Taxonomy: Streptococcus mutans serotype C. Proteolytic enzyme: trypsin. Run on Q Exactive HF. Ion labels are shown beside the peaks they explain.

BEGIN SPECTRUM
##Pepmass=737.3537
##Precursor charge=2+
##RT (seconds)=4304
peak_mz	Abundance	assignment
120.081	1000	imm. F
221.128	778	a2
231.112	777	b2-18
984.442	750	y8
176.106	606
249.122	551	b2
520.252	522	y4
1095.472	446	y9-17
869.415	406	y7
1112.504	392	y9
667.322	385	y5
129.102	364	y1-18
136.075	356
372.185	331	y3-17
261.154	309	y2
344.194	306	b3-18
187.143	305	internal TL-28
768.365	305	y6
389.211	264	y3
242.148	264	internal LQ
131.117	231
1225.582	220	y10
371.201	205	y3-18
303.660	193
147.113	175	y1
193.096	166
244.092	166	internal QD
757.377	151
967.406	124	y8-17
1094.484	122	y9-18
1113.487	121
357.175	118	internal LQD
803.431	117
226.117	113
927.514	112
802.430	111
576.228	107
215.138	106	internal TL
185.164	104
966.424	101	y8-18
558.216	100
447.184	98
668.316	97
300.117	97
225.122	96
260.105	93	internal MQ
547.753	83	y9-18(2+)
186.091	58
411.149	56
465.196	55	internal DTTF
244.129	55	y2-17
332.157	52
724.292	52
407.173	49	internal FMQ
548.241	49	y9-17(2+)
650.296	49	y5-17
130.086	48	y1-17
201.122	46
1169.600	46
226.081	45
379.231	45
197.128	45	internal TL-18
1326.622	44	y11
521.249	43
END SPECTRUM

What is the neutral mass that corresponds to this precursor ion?
Neutral mass = 2 × (m/z − 1.00728) = 1472.693 Da.

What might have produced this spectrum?
FTLQDTTFMQNK
P(correct): 99%

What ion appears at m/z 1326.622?
Assignment for m/z 1326.622: y11, i.e. the last 11 residues (TLQDTTFMQNK), charge 1+.

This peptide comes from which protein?
Cysteine desulfurase (SMU_1052, Q8DU92), residues 25 to 36.

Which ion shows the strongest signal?
Ion imm. F is the peak at m/z 120.081: the immonium ion of phenylalanine.